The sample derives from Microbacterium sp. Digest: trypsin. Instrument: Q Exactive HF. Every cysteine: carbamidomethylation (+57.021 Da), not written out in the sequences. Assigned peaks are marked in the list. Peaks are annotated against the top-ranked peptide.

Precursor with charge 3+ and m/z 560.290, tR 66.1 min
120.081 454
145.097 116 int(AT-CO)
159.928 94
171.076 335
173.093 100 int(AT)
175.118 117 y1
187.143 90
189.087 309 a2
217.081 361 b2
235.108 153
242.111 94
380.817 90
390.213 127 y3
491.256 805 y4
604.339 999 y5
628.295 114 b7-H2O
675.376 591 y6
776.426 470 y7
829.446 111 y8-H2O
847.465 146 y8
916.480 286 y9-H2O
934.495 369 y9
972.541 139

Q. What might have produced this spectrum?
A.
1. TDSTLGAVSATAITNTR [99%]

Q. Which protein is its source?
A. Amidohydrolase (DC432_14890, A0A2T7VZK8, Microbacterium testaceum), residues 2 to 18.